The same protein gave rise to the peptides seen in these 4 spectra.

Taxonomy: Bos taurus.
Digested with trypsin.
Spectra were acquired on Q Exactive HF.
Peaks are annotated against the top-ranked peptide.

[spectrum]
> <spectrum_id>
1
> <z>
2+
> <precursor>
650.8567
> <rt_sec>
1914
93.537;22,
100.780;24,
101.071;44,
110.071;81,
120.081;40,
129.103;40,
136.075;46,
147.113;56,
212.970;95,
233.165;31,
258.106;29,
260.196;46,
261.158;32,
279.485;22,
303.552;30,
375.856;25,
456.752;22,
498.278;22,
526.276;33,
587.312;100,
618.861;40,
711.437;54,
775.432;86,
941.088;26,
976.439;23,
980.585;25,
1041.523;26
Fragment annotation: 147.11: y1 | 260.20: y2 | 775.43: y7 | 456.75: y8^2+ | 261.16: b2 | 526.28: b4 | 1041.52: b9 | 129.10: y1-H2O | 711.44: y7-CH4SO | 233.17: a2 | 498.28: a4 | 618.86: parent-CH4SO^2+ | 101.07: imm. Q | 110.07: imm. H | 120.08: imm. F
Peptide: LFQHPSM(+15.99)AIIK
Match probability: 99%

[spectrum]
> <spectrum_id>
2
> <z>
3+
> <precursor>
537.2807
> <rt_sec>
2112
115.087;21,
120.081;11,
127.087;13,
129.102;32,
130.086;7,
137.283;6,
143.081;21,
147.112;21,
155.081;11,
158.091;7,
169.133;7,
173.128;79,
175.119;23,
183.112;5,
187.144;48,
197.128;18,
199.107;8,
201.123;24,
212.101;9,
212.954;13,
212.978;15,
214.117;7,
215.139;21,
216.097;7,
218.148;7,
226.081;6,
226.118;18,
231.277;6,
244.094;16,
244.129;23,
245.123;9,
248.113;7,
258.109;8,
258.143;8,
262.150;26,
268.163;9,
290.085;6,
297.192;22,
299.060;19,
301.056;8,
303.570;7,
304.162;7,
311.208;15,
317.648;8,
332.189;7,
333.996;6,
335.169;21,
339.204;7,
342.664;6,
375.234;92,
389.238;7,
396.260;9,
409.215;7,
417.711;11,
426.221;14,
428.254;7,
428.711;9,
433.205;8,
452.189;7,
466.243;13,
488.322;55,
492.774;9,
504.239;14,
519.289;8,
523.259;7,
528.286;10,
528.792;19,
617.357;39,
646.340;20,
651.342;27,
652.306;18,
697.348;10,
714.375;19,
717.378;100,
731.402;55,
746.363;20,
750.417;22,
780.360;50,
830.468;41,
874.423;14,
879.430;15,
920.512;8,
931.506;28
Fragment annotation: 175.12: y1 | 262.15: y2 | 375.23: y3 | 488.32: y4 | 617.36: y5 | 731.40: y6 | 830.47: y7 | 201.12: b2 | 466.24: b4 | 523.26: b5 | 652.31: b6 | 780.36: b7 | 879.43: b8 | 158.09: y1-NH3 | 245.12: y2-NH3 | 714.38: y6-NH3 | 183.11: b2-H2O | 317.65: b6-H2O^2+ | 173.13: a2 | 452.19: QHGE internal
Peptide: SLQHGEQVNEILSR
Match probability: 99%

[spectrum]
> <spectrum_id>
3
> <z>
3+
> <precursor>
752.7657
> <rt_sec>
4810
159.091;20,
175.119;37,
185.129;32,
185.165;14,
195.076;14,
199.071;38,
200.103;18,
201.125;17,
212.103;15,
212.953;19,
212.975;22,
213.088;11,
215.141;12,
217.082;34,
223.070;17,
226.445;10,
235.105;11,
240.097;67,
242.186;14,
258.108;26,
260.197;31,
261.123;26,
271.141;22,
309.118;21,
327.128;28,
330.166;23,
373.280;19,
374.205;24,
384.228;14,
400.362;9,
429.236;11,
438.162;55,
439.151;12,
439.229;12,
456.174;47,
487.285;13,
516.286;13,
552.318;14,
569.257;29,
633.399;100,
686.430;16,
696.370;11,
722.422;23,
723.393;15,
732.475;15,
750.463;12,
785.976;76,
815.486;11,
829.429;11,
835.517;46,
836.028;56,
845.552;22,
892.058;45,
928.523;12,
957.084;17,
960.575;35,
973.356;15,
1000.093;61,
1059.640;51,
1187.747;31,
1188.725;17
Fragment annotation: 260.20: y2 | 373.28: y3 | 633.40: y5 | 732.48: y6 | 845.55: y7 | 960.58: y8 | 1059.64: y9 | 1187.75: y10 | 686.43: y12^2+ | 750.46: y13^2+ | 785.98: y14^2+ | 835.52: y15^2+ | 892.06: y16^2+ | 1000.09: y18^2+ | 258.11: b2 | 242.19: y2-H2O | 240.10: b2-H2O | 327.13: b3-H2O | 456.17: b4-H2O | 569.26: b5-H2O | 185.13: AL internal | 199.07: SE-H2O internal | 200.10: AQ internal | 217.08: SE internal | 261.12: PY internal | 271.14: AQA internal | 330.17: SEL internal | 374.21: PYL internal | 429.24: SELV internal
Peptide: EQSELVAQALKVDLVPYLLK
Match probability: 99%

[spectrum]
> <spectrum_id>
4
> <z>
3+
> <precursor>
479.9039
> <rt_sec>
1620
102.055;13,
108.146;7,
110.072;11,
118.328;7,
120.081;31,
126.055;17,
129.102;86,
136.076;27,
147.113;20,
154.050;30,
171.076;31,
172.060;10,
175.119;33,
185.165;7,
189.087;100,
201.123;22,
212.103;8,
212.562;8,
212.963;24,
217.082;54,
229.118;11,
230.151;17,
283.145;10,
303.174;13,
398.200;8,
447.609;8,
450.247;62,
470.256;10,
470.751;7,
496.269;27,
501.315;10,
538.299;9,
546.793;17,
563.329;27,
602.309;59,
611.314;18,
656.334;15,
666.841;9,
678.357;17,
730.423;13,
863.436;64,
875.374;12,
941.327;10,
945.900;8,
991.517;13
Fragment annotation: 175.12: y1 | 303.17: y2 | 450.25: y3 | 563.33: y4 | 678.36: y5 | 863.44: y7 | 496.27: y8^2+ | 546.79: y9^2+ | 611.31: y10^2+ | 217.08: b2 | 875.37: b8 | 602.31: y10-H2O^2+ | 189.09: a2 | 201.12: DI-CO internal | 229.12: DI internal | 230.15: TK internal | 102.06: imm. E | 120.08: imm. F
Peptide: SEETKGQDIFQR
Match probability: 99%

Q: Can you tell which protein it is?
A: DnaJ heat shock protein family (Hsp40) member C13 (DNAJC13, A0AAA9SZH0).